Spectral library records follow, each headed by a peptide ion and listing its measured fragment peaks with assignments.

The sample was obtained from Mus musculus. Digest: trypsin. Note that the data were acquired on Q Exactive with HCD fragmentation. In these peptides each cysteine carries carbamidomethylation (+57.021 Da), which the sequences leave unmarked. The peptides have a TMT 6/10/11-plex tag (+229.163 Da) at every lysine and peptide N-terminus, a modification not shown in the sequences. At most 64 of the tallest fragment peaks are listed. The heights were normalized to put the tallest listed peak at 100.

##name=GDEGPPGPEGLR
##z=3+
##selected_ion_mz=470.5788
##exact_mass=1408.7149
# m/z	相対強度	帰属
102.055	7.3	imm E
110.071	16.2
112.087	5.3	imm R-NH3
115.087	6.7
116.071	5.3
120.081	5.6
136.075	7.9
146.060	6.3
155.081	7.5	internal GP
158.092	9.3	y1-NH3+
175.119	34.7	y1+
188.159	3.1
199.107	3.3	internal PE-CO
199.155	3.9
227.102	4.3	internal PE
230.170	28.3	intact tag
248.181	15.8
255.144	2.7
259.140	2.5
273.211	2.7
284.123	5.5	internal EGP
286.163	3.9	y5++
287.191	4.1	b1+
301.243	3.3
304.218	2.7
328.197	2.6	y3-NH3+
330.233	3.8
330.744	2.7
337.562	2.7
345.224	16.5	y3+
363.200	3.7	y7++
376.275	10.0
381.175	3.5	internal EGPP
402.218	32.9	b2+
426.234	3.4
435.812	7.1
436.313	13.3
458.322	2.6
458.823	5.0
472.326	2.6
473.328	5.8
474.268	4.6	y4+
503.265	10.8	a3+
527.258	2.9
531.260	34.2	b3+
544.292	3.3
554.293	3.4	y5-NH3+
560.287	10.4	a4+
570.270	5.8	b4-H2O+
571.319	14.0	y5+
587.280	3.3
588.282	100.0	b4+
611.314	3.7	y6-NH3+
628.340	19.5	y6+
659.902	2.7
661.541	2.9
708.365	4.7	y7-NH3+
725.393	52.1	y7+
782.455	4.0
784.451	3.0
785.455	3.3
1030.756	2.8
1031.577	2.9
1033.960	2.7
//
How sure: 0.99

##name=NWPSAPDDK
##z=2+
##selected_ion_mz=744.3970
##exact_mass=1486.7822
# m/z	相対強度	帰属
106.500	2.3
110.071	1.6
159.091	4.0	imm W
167.081	1.6	internal PS-H2O
170.059	1.7
173.149	7.1
175.156	4.1
176.159	5.7
185.092	1.4	internal PS
186.152	3.8
188.159	5.2
229.166	1.6
230.170	76.6	intact tag
238.118	3.5	internal PSA-H2O
247.196	3.6
248.180	1.9
256.129	2.9	internal PSA
273.212	1.6
313.242	1.5
316.217	18.1	a1+
328.113	2.3	internal PDD
330.269	1.4
343.210	2.2
344.212	100.0	b1+
352.194	3.2	y4++
376.275	63.7	y1+
485.270	1.8
491.301	33.8	y2+
498.286	2.1
502.296	49.8	a2+
530.291	42.6	b2+
545.254	1.3
546.254	2.1
548.265	1.7
583.234	2.8	internal PSAPDD
606.328	3.2	y3+
627.344	1.5	b3+
671.355	1.7
686.381	2.7	a4+
696.364	1.8	b4-H2O+
703.380	48.7	y4+
714.375	11.6	b4+
735.392	1.6	parent-H2O++
735.883	6.7	parent-NH3++
757.417	10.3	a5+
767.403	2.2	b5-H2O+
768.387	1.6	b5-NH3+
774.417	11.4	y5+
785.413	12.7	b5+
801.377	2.2
803.384	1.7
861.449	10.6	y6+
940.491	3.8	y7-H2O+
958.502	49.2	y7+
997.491	6.3	b7+
1112.518	7.9	b8+
1130.530	2.3
1144.581	7.9	y8+
1258.624	3.2
1312.643	1.8
1315.646	1.8
1329.660	5.0
1330.661	7.6
1332.671	5.3
//
How sure: 0.99